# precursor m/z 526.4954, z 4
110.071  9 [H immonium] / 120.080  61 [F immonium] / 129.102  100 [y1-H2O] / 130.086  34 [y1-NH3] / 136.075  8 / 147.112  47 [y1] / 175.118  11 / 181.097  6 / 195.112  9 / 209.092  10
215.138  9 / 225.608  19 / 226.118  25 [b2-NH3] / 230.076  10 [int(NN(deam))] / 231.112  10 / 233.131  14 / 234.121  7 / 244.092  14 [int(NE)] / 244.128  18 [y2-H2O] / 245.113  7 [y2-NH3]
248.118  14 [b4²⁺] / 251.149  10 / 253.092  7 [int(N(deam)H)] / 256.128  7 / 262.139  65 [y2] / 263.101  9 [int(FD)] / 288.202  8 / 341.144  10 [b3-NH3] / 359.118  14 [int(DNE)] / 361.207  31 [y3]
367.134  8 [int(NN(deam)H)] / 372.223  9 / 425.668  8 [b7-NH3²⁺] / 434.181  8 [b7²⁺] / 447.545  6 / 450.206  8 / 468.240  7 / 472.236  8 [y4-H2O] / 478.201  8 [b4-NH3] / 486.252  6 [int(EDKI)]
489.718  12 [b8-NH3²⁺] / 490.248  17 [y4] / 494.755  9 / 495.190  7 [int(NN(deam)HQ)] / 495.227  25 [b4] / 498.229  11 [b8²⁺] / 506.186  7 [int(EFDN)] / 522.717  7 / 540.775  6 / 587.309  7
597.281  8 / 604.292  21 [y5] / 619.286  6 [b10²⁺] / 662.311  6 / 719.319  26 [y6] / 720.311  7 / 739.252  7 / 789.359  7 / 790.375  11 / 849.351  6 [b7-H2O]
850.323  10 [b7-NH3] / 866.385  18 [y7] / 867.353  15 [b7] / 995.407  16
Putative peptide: KNN(deam)HQEDKIEFDNEVDK 0.70 or KN(deam)NHQEDKIEFDNEVDK 0.25
Measured neutral mass: 2101.952 Da

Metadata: The sample was sourced from Homo sapiens. For digestion, trypsin was used. Dissociation method: HCD.